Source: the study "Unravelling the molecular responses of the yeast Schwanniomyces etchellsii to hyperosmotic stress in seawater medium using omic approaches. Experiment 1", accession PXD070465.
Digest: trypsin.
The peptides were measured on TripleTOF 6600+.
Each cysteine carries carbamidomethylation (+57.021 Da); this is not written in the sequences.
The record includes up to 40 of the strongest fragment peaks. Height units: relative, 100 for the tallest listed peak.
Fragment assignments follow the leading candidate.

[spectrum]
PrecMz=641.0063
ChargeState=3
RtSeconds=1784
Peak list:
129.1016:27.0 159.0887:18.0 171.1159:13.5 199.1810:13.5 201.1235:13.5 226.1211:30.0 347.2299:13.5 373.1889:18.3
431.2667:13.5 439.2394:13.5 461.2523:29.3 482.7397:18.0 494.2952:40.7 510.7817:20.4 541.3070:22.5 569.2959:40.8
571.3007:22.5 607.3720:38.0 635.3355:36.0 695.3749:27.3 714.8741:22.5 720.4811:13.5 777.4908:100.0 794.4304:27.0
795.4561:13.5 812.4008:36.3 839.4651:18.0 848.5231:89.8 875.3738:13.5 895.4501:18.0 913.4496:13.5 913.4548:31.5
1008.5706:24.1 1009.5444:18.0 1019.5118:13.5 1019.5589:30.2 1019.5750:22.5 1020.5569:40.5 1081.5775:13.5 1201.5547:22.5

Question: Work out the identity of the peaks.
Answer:
y3: 347.2299
y4: 494.2952
y5: 607.3720
y7: 777.4908
y8: 848.5231
y9: 1008.5706
b3: 373.1889
b5: 569.2959
b7: 812.4008
b8: 913.4548
b11: 1201.5547
y1-H2O: 129.1016
b8-H2O: 895.4501
a5: 541.3070
precursor-NH3+++: 635.3355
internal-LS: 201.1235
internal-GLIF: 431.2667

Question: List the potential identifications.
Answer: SERPVWGTCAGLIFLSK - 99%

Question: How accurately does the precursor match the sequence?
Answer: The deviation from the calculated m/z of 641.0049 is +2.2 ppm.

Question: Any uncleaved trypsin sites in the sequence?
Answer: Missed sites: 0.

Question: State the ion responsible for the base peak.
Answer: At m/z 777.4908: y7, corresponding to the last 7 residues (GLIFLSK), charge 1+.